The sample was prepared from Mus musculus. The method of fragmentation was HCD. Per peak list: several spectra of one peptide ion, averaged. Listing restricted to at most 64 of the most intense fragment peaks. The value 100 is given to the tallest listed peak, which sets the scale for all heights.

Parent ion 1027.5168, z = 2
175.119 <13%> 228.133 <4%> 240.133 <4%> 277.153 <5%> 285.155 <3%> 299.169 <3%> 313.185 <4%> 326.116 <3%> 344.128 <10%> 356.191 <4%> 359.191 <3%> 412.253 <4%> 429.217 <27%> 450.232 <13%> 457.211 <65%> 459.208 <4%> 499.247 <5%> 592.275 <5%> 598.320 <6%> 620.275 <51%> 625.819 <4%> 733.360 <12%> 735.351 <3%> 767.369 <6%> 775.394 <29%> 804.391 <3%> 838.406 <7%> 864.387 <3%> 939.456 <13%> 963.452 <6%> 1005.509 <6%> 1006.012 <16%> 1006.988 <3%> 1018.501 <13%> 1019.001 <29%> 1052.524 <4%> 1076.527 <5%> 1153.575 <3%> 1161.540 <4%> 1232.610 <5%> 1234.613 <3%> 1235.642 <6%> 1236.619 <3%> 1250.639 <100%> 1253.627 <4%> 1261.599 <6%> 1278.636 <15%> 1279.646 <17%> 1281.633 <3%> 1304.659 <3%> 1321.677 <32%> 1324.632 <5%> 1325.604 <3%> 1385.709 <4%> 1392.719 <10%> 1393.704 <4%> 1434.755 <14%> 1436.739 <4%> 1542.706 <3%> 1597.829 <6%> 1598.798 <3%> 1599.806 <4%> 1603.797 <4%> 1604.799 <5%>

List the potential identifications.
Q[Gln->pyro-Glu]TMIYLAPTLTASNYLDR 99%

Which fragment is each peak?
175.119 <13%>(y1) 228.133 <4%>(none) 240.133 <4%>(none) 277.153 <5%>(int IY) 285.155 <3%>(none) 299.169 <3%>(none) 313.185 <4%>(none) 326.116 <3%>(b3-H2O) 344.128 <10%>(b3) 356.191 <4%>(none) 359.191 <3%>(none) 412.253 <4%>(none) 429.217 <27%>(a4) 450.232 <13%>(none) 457.211 <65%>(b4) 459.208 <4%>(none) 499.247 <5%>(none) 592.275 <5%>(a5) 598.320 <6%>(none) 620.275 <51%>(b5) 625.819 <4%>(y11++) 733.360 <12%>(b6) 735.351 <3%>(none) 767.369 <6%>(y6) 775.394 <29%>(none) 804.391 <3%>(b7) 838.406 <7%>(y7) 864.387 <3%>(none) 939.456 <13%>(y8) 963.452 <6%>(none) 1005.509 <6%>(none) 1006.012 <16%>(none) 1006.988 <3%>(none) 1018.501 <13%>(none) 1019.001 <29%>(precursor-NH3++) 1052.524 <4%>(none) 1076.527 <5%>(none) 1153.575 <3%>(none) 1161.540 <4%>(none) 1232.610 <5%>(none) 1234.613 <3%>(none) 1235.642 <6%>(none) 1236.619 <3%>(none) 1250.639 <100%>(y11) 1253.627 <4%>(none) 1261.599 <6%>(none) 1278.636 <15%>(none) 1279.646 <17%>(none) 1281.633 <3%>(none) 1304.659 <3%>(y12-NH3) 1321.677 <32%>(y12) 1324.632 <5%>(none) 1325.604 <3%>(none) 1385.709 <4%>(none) 1392.719 <10%>(none) 1393.704 <4%>(none) 1434.755 <14%>(y13) 1436.739 <4%>(none) 1542.706 <3%>(none) 1597.829 <6%>(y14) 1598.798 <3%>(none) 1599.806 <4%>(none) 1603.797 <4%>(none) 1604.799 <5%>(none)

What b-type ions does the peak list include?
b3, b4, b5, b6 and b7.